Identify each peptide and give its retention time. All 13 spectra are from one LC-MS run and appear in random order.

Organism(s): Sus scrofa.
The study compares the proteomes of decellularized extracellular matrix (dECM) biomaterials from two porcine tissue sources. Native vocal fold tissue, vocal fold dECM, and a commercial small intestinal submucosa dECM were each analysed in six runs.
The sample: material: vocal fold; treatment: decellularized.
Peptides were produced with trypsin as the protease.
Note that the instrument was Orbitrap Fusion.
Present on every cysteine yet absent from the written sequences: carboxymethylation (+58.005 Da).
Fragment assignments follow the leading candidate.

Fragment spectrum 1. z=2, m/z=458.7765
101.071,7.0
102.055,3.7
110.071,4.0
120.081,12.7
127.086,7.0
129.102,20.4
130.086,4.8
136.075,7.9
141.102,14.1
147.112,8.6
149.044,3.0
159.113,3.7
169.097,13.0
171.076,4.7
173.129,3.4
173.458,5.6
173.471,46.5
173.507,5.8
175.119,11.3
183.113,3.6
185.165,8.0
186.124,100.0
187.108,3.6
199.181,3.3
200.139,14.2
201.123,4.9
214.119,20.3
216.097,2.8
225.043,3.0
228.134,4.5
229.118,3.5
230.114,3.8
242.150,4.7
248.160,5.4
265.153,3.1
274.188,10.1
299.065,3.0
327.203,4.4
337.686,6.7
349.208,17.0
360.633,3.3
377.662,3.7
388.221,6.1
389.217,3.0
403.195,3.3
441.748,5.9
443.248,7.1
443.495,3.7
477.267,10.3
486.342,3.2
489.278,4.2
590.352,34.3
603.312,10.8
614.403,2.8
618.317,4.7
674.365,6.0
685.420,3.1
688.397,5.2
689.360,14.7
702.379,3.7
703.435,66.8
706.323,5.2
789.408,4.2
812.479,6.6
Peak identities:
* 147.11 = y1 +K
* 248.16 = y2 +T
* 349.21 = y3 +T
* 477.27 = y4 +Q
* 590.35 = y5 +L
* 703.44 = y6 +I
* 214.12 = b2 +NV
* 327.20 = b3 +I
* 129.10 = y1-H2O
* 130.09 = y1-NH3
* 685.42 = y6-H2O
* 186.12 = a2
* 230.11 = int QT
* 242.15 = int LQ
* 101.07 = immonium Q
First choice: NVILQTTK
Confidence: high, 99%
RT: 25.1 min

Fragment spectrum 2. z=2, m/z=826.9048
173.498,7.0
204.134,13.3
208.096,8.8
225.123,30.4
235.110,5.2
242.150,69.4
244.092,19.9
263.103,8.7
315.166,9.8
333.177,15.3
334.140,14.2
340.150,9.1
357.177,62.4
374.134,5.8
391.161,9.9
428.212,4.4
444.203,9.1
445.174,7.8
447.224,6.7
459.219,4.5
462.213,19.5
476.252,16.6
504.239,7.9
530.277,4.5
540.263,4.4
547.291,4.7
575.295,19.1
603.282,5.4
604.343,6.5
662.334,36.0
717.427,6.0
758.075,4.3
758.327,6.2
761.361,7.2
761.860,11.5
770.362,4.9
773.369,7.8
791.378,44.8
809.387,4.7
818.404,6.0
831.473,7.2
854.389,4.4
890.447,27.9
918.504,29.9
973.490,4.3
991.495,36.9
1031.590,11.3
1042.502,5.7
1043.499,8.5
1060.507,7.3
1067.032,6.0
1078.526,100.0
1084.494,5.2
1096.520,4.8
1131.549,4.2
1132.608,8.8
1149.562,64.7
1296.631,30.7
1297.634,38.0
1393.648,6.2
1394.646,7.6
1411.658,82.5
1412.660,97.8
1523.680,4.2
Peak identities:
* 204.13 = y2 +GK
* 333.18 = y3 +E
* 662.33 = y6 +SLE
* 791.38 = y7 +E
* 890.45 = y8 +V
* 991.50 = y9 +T
* 1149.56 = y11 +AS
* 1296.63 = y12 +F
* 1411.66 = y13 +D
* 770.36 = y14^2 +Q
* 242.15 = b2 +LQ
* 357.18 = b3 +D
* 315.17 = y3-H2O
* 773.37 = y7-H2O
* 973.49 = y9-H2O
* 1131.55 = y11-H2O
* 1393.65 = y13-H2O
* 761.36 = y14-H2O^2
* 225.12 = b2-NH3
* 340.15 = b3-NH3
* 235.11 = int DF-CO
* 244.09 = int QD
* 263.10 = int DF
* 334.14 = int DFA
* 391.16 = int QDF
* 761.86 = y14-H2O^2 iso1
* 1297.63 = y12 iso1
* 1394.65 = y13-H2O iso1
* 1412.66 = y13 iso1
First choice: LQDFASTVESLEEGK
Confidence: high, 99%
RT: 96.1 min

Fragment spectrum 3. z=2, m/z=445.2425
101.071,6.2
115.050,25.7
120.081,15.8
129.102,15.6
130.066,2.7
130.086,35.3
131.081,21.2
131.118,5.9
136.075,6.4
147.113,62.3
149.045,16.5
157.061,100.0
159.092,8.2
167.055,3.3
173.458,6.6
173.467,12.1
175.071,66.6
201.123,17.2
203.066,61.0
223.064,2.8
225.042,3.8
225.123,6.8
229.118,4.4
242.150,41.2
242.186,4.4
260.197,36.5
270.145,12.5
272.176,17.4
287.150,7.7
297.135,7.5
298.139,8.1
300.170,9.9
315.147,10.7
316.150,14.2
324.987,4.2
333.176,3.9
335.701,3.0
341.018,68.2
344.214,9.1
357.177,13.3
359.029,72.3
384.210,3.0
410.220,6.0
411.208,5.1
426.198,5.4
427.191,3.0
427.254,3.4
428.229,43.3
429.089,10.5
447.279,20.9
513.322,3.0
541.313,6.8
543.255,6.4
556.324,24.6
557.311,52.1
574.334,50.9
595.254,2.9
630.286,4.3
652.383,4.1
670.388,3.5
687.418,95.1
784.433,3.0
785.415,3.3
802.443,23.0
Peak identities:
* 147.11 = y1 +K
* 260.20 = y2 +L
* 574.33 = y4 +QW
* 687.42 = y5 +L
* 344.21 = y5^2
* 802.44 = y6 +D
* 203.07 = b2 +SD
* 316.15 = b3 +L
* 630.29 = b5 +QW
* 129.10 = y1-H2O
* 130.09 = y1-NH3
* 242.19 = y2-H2O
* 556.32 = y4-H2O
* 557.31 = y4-NH3
* 670.39 = y5-NH3
* 335.70 = y5-NH3^2
* 784.43 = y6-H2O
* 785.42 = y6-NH3
* 298.14 = b3-H2O
* 426.20 = b4-H2O
* 175.07 = a2
* 201.12 = int DL-CO
* 229.12 = int DL
* 242.15 = int LQ
* 272.18 = int WL-CO
* 287.15 = int QW-CO
* 300.17 = int WL
* 315.15 = int QW
* 357.18 = int DLQ
* 428.23 = int LQW
* 541.31 = int LQWL
* 543.26 = int DLQW
* 101.07 = immonium Q
* 159.09 = immonium W
First choice: SDLQWLK
Confidence: high, 98%
RT: 60.8 min

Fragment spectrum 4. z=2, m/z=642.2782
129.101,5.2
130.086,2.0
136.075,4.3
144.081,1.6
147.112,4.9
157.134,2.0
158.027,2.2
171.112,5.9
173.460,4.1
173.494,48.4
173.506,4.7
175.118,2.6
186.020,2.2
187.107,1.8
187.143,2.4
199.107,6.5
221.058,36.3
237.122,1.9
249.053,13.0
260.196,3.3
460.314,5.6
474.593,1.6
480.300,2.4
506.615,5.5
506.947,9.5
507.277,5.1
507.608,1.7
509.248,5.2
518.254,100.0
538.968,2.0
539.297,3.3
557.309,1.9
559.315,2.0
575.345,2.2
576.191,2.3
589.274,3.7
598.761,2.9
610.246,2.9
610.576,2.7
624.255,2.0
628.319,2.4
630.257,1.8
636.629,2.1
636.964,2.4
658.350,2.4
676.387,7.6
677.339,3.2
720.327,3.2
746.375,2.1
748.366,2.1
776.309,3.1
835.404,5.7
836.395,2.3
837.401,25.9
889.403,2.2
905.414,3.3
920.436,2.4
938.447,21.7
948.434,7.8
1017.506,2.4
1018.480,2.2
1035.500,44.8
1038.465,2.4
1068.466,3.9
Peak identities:
* 147.11 = y1 +K
* 260.20 = y2 +L
* 460.31 = y4 +SL
* 676.39 = y6 +TD
* 837.40 = y7 +C
* 938.45 = y8 +T
* 1035.50 = y9 +P
* 518.25 = y9^2
* 598.76 = y10^2 +C
* 249.05 = b2 +SC
* 129.10 = y1-H2O
* 130.09 = y1-NH3
* 920.44 = y8-H2O
* 1018.48 = y9-NH3
* 509.25 = y9-H2O^2
* 221.06 = a2
* 171.11 = int PT-CO
* 199.11 = int PT
* 576.19 = int PTCTD
First choice: SCPTCTDSLLK
Confidence: high, 99%
RT: 50.9 min

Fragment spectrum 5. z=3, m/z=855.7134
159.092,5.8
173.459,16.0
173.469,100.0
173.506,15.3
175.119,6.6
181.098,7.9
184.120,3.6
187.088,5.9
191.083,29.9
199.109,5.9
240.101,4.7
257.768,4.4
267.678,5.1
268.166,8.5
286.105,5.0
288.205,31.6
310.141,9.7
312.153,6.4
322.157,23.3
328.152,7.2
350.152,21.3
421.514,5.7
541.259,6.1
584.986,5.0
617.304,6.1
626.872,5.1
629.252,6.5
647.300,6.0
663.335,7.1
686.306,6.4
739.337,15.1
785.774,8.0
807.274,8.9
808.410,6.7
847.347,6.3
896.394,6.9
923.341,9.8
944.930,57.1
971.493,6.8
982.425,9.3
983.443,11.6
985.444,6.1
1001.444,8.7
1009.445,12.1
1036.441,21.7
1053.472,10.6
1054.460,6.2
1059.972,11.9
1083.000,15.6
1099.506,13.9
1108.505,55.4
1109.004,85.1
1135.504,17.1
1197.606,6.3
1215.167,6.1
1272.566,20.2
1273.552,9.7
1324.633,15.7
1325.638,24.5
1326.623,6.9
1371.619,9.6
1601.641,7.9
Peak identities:
* 175.12 = y1 +R
* 288.21 = y2 +I
* 647.30 = y5 +DED
* 923.34 = y7 +CD
* 1036.44 = y8 +I
* 1135.50 = y9 +V
* 1272.57 = y10 +H
* 1371.62 = y11 +V
* 686.31 = y11^2
* 896.39 = y15^2
* 944.93 = y16^2 +P
* 1009.45 = y17^2 +E
* 1059.97 = y18^2 +T
* 1108.51 = y19^2 +P
* 739.34 = y19^3
* 350.15 = b2 +YW
* 1099.51 = y19-H2O^2
* 322.16 = a2
* 310.14 = int PTE-H2O
* 328.15 = int PTE
* 159.09 = immonium W
* 1109.00 = y19^2 iso1
First choice: YWPTEPGEYAVHVICDDEDIR
Confidence: high, 99%
RT: 101.8 min

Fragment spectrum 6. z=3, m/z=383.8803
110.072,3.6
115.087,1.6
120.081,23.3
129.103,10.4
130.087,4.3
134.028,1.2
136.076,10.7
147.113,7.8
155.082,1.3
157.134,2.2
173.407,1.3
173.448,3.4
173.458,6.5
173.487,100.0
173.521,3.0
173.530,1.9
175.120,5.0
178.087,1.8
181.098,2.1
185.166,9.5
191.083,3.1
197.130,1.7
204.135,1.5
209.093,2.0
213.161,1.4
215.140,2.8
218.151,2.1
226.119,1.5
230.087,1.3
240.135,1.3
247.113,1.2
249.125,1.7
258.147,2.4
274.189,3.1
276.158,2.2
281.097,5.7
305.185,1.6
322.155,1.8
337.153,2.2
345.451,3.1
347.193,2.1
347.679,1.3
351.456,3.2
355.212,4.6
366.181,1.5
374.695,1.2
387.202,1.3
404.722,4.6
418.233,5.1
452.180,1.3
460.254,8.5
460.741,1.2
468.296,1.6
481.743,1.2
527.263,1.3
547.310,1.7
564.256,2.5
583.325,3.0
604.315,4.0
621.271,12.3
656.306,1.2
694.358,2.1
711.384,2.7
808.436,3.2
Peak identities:
* 147.11 = y1 +K
* 218.15 = y2 +A
* 355.21 = y3 +H
* 468.30 = y4 +I
* 583.33 = y5 +D
* 711.38 = y6 +Q
* 808.44 = y7 +P
* 404.72 = y7^2
* 213.16 = b2 +VI
* 129.10 = y1-H2O
* 130.09 = y1-NH3
* 694.36 = y6-NH3
* 347.19 = y6-H2O^2
* 347.68 = y6-NH3^2
* 185.17 = a2
* 110.07 = immonium H
First choice: VIEPQDIHAK
Confidence: high, 99%
RT: 21.7 min

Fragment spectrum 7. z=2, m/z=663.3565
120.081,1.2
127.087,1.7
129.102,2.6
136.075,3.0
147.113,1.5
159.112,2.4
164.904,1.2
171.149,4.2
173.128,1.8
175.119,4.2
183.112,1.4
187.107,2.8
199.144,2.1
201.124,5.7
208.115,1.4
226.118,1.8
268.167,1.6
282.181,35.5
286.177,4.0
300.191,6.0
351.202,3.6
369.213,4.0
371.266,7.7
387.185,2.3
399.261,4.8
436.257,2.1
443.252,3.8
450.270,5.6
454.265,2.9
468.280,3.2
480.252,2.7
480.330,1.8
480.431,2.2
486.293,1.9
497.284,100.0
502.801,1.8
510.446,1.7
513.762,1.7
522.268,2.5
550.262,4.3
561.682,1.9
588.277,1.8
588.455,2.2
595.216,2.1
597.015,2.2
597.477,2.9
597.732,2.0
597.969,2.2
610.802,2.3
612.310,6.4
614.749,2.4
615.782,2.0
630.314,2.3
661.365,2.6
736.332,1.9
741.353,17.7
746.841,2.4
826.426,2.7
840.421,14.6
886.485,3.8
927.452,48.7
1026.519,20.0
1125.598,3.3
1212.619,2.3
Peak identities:
* 175.12 = y1 +R
* 497.28 = y4 +PPQ
* 612.31 = y5 +D
* 741.35 = y6 +E
* 840.42 = y7 +V
* 927.45 = y8 +S
* 1026.52 = y9 +V
* 513.76 = y9^2
* 1125.60 = y10 +V
* 1212.62 = y11 +S
* 201.12 = b2 +LS
* 300.19 = b3 +V
* 399.26 = b4 +V
* 486.29 = b5 +S
* 480.25 = y4-NH3
* 183.11 = b2-H2O
* 282.18 = b3-H2O
* 468.28 = b5-H2O
* 173.13 = a2
* 371.27 = a4
* 159.11 = int SV-CO
* 171.15 = int VV-CO
* 187.11 = int SV
* 199.14 = int VV
* 226.12 = int PQ
* 268.17 = int SVV-H2O
* 286.18 = int SVV
First choice: LSVVSVEDPPQR
Confidence: high, 99%
RT: 46.1 min

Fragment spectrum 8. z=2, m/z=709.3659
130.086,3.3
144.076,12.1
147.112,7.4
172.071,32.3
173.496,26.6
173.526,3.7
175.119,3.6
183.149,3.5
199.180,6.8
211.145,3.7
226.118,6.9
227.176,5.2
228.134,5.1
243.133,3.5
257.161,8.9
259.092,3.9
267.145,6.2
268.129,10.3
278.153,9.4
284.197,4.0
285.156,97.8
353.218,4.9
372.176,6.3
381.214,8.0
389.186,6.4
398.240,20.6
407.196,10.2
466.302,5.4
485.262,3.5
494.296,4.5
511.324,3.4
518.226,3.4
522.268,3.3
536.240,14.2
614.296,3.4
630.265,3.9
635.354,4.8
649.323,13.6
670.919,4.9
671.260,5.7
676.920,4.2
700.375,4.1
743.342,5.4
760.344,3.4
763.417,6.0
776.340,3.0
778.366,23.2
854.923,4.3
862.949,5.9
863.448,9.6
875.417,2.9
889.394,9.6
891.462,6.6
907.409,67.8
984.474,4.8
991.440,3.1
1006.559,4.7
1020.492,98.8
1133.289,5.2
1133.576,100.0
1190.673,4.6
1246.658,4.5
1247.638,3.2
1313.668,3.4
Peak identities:
* 147.11 = y1 +K
* 278.15 = y2 +M
* 407.20 = y3 +E
* 536.24 = y4 +E
* 649.32 = y5 +L
* 778.37 = y6 +E
* 907.41 = y7 +E
* 1020.49 = y8 +L
* 1133.58 = y9 +L
* 1246.66 = y10 +L
* 172.07 = b2 +NG
* 285.16 = b3 +L
* 398.24 = b4 +L
* 511.32 = b5 +L
* 130.09 = y1-NH3
* 389.19 = y3-H2O
* 518.23 = y4-H2O
* 889.39 = y7-H2O
* 267.15 = b3-H2O
* 268.13 = b3-NH3
* 381.21 = b4-NH3
* 494.30 = b5-NH3
* 144.08 = a2
* 257.16 = a3
* 199.18 = int LL-CO
* 227.18 = int LL
* 243.13 = int LE
* 259.09 = int EE
* 284.20 = int GLL
* 372.18 = int LEE
* 485.26 = int LLEE
First choice: NGLLLEELEEMK
Confidence: high, 99%
RT: 107.3 min

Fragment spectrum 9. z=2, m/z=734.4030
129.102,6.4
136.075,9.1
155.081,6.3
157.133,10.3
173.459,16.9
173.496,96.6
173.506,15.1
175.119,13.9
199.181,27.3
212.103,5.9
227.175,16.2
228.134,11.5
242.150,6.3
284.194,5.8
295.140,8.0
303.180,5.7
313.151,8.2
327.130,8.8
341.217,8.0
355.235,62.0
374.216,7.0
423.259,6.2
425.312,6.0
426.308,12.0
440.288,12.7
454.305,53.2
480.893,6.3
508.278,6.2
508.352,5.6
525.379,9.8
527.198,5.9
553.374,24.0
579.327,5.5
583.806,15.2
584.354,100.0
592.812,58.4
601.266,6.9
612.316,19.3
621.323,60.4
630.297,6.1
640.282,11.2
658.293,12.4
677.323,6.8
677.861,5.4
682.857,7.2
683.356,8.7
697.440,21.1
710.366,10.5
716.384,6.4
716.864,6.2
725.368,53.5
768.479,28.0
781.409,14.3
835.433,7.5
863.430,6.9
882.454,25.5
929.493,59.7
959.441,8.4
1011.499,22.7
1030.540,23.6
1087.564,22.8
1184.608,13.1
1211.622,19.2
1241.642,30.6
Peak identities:
* 175.12 = y1 +R
* 303.18 = y2 +Q
* 374.22 = y3 +A
* 584.35 = y5 +PL
* 697.44 = y6 +L
* 768.48 = y7 +A
* 929.49 = y8 +C
* 1030.54 = y9 +T
* 1087.56 = y10 +G
* 1184.61 = y11 +P
* 592.81 = y11^2
* 1241.64 = y12 +G
* 621.32 = y12^2
* 677.86 = y13^2 +L
* 227.18 = b2 +LL
* 284.19 = b3 +G
* 583.81 = y11-H2O^2
* 612.32 = y12-H2O^2
* 199.18 = a2
* 155.08 = int GP
* 212.10 = int GPG
* 313.15 = int GPGT
* 601.27 = int PGTCAL
First choice: LLGPGTCALPLAQR
Confidence: high, 99%
Another precursor seems to contribute: QQSLETAMSFVAR, charge 2, m/z 734.37; its peaks: y5 579.33, y6 710.37, y7 781.41, y8 882.45, y9 1011.50, y11 1211.62
RT: 80.1 min

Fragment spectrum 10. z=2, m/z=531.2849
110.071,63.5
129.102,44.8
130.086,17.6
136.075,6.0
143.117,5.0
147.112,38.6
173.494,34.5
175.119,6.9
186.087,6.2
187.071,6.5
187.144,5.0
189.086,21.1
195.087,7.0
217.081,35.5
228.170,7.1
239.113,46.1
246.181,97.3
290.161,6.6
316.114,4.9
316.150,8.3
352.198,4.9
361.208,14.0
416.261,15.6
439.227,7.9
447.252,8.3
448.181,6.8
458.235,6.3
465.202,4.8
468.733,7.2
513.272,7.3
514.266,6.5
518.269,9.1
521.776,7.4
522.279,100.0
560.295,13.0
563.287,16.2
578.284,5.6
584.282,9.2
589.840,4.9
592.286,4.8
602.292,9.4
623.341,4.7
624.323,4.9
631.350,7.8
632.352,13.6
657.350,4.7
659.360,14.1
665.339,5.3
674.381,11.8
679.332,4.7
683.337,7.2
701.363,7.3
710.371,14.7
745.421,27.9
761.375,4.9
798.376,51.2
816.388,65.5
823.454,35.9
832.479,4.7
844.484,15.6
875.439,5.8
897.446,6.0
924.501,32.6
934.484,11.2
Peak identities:
* 147.11 = y1 +K
* 246.18 = y2 +V
* 361.21 = y3 +D
* 623.34 = y5 +YV
* 710.37 = y6 +S
* 823.45 = y7 +L
* 924.50 = y8 +T
* 239.11 = b2 +HT
* 352.20 = b3 +L
* 439.23 = b4 +S
* 602.29 = b5 +Y
* 701.36 = b6 +V
* 816.39 = b7 +D
* 458.24 = b8^2 +V
* 129.10 = y1-H2O
* 130.09 = y1-NH3
* 228.17 = y2-H2O
* 584.28 = b5-H2O
* 798.38 = b7-H2O
* 897.45 = b8-H2O
* 522.28 = precursor-H2O^2
* 110.07 = immonium H
* 136.08 = immonium Y
First choice: HTLSYVDVK
Confidence: high, 99%
Another precursor seems to contribute: SEVANLTAAGK, charge 2, m/z 530.79; its peaks: b2 217.08, b3 316.15, y5 447.25, y7 674.38, y8 745.42, y9 844.48
RT: 26.6 min

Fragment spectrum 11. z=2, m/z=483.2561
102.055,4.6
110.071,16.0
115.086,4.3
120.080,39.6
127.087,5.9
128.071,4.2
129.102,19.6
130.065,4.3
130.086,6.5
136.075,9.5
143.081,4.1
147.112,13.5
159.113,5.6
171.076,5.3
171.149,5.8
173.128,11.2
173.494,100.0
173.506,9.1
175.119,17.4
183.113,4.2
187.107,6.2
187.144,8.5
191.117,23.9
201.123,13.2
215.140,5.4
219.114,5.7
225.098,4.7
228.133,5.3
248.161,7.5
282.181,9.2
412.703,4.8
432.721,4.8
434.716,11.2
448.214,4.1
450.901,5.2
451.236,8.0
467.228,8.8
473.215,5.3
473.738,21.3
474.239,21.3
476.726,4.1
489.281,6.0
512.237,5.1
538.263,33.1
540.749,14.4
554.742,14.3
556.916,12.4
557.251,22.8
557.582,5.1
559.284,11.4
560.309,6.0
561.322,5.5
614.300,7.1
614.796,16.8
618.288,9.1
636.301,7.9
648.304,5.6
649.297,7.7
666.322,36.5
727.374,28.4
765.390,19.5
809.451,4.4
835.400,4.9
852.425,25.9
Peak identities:
* 175.12 = y1 +R
* 467.23 = y3 +YE
* 538.26 = y4 +A
* 666.32 = y5 +Q
* 765.39 = y6 +V
* 852.43 = y7 +S
* 201.12 = b2 +IS
* 649.30 = y5-NH3
* 835.40 = y7-NH3
* 183.11 = b2-H2O
* 282.18 = b3-H2O
* 173.13 = a2
* 102.06 = immonium E
* 136.08 = immonium Y
First choice: ISVQAYER
Confidence: high, 99%
RT: 30.4 min

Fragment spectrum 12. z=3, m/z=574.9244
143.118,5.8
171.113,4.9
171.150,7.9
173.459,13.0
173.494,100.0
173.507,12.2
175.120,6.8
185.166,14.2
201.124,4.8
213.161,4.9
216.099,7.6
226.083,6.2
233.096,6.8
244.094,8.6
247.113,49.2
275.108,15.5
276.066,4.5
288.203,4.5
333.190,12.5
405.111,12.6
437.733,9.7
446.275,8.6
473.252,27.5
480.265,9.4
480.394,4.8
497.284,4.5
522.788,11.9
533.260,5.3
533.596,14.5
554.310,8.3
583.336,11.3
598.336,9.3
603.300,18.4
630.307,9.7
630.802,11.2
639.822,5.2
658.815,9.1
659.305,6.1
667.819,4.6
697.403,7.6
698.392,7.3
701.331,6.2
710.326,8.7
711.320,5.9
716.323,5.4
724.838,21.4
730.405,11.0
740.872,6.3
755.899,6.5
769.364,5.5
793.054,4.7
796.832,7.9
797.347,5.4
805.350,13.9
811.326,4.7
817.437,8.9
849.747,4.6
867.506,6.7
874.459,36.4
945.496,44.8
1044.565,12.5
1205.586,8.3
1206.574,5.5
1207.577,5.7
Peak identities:
* 175.12 = y1 +R
* 333.19 = y3 +SA
* 446.28 = y4 +L
* 583.34 = y5 +H
* 730.41 = y6 +F
* 817.44 = y7 +S
* 874.46 = y8 +G
* 437.73 = y8^2
* 945.50 = y9 +A
* 473.25 = y9^2
* 1044.57 = y10 +V
* 522.79 = y10^2
* 1205.59 = y11 +C
* 603.30 = y11^2
* 667.82 = y12^2 +E
* 724.84 = y13^2 +N
* 805.35 = y14^2 +C
* 275.11 = b2 +LC
* 658.82 = y12-H2O^2
* 659.31 = y12-NH3^2
* 716.32 = y13-NH3^2
* 796.83 = y14-NH3^2
* 247.11 = a2
* 143.12 = int VA-CO
* 171.11 = int VA
* 201.12 = int LS
* 216.10 = int AGS
* 226.08 = int NE-H2O
* 244.09 = int NE
* 276.07 = int CN
* 405.11 = int CNE
First choice: LCNECVAGSFHLSAR
Confidence: high, 99%
RT: 61.5 min

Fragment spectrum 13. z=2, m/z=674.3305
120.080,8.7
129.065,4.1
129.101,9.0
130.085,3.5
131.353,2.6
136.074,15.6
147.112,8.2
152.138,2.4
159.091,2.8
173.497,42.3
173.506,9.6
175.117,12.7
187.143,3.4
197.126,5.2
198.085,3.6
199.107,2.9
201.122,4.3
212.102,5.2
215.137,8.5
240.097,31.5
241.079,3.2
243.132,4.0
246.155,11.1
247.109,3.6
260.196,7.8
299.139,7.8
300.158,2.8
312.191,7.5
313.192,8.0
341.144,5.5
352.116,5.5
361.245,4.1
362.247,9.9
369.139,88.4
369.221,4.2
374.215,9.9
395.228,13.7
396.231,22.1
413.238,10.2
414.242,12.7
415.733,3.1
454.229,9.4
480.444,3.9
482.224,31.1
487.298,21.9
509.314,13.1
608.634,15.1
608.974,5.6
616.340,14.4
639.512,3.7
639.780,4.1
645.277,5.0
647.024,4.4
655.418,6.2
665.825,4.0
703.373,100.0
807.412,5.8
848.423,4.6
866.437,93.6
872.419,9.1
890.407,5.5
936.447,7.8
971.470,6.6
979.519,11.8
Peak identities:
* 175.12 = y1 +R
* 246.16 = y2 +A
* 374.22 = y3 +Q
* 487.30 = y4 +L
* 616.34 = y5 +E
* 703.37 = y6 +S
* 866.44 = y7 +Y
* 979.52 = y8 +L
* 240.10 = b2 +[Gln->pyro-Glu]-QQ
* 369.14 = b3 +E
* 482.22 = b4 +L
* 300.16 = y5-NH3^2
* 848.42 = y7-H2O
* 352.12 = b3-NH3
* 212.10 = a2
* 341.14 = a3
* 454.23 = a4
* 215.14 = int EL-CO
* 243.13 = int EL
* 136.07 = immonium Y
First choice: [Gln->pyro-Glu]-QQELYSELQAR
Confidence: high, 99%
RT: 82.0 min